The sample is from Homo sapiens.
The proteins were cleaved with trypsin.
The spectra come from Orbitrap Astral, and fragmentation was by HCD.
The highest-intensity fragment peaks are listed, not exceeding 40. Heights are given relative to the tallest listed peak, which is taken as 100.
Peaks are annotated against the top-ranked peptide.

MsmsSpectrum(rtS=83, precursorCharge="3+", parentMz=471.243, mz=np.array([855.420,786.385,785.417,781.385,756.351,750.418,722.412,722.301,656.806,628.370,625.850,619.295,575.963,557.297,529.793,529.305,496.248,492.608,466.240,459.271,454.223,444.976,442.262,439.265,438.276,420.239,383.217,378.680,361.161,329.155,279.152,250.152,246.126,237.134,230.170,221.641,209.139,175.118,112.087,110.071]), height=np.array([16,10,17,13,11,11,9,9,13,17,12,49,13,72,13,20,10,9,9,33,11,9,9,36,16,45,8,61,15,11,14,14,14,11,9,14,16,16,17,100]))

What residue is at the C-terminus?
That is arginine (R).

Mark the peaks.
110.071 [imm. H], 112.087 [imm. R-NH3], 175.118 [y1], 209.139 [internal HV-CO], 237.134 [internal HV], 279.152 [b2^2+], 329.155 [y3-NH3], 378.680 [y6^2+], 420.239 [b1], 529.305 [a2], 557.297 [b2], 619.295 [y5], 628.370 [a3], 756.351 [y6], 855.420 [y7]

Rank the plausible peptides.
(tmtpro)-DHVHC(cam)LGNR (confidence 99%)

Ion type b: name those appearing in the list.
b1 and b2.

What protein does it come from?
TM2 domain-containing protein 3 (TM2D3, Q9BRN9), residues 162 to 170.